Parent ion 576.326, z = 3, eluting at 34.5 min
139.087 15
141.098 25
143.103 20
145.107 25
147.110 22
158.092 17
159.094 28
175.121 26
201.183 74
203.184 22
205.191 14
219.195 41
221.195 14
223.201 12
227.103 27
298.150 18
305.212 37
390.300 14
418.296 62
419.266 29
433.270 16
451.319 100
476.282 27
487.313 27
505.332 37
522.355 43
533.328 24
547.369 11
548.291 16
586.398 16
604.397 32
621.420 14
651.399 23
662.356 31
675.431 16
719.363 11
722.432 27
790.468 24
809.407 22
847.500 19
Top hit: (+304.21)-LSVADSQAEAK(+304.21) (0.90)
Modifications: an iTRAQ 8-plex tag on the N-terminus and an iTRAQ 8-plex tag on K11 | Theoretical neutral mass: 1725.9722 Da | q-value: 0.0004 | From protein: Stalled ribosome sensor GCN1 (GCN1, Q92616) | Taxon: Homo sapiens | Precursor neutral mass: 1725.956 Da
Peaks accounted for:
- 451.319: y(1)
- 418.296: b(1)
- 522.355: y(2)
- 505.332: b(2)
- 305.212: whole tag
- 604.397: b(3)
- 487.313: b(2)-H2O
- 722.432: y(4)
- 790.468: b(5)
- 651.399: y(3)
- 675.431: b(4)
- 390.300: a(1)

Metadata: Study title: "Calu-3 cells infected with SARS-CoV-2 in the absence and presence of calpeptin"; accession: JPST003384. Sample origin: Homo sapiens. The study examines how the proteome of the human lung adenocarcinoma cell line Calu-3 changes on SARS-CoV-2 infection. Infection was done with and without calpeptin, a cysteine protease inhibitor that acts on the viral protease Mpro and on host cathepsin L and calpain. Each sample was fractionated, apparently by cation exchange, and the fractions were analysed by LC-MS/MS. Conditions of this sample: strain: Calu-3; material: cells. The peptides come from proteins digested with trypsin. MS/MS acquired on TripleTOF 5600.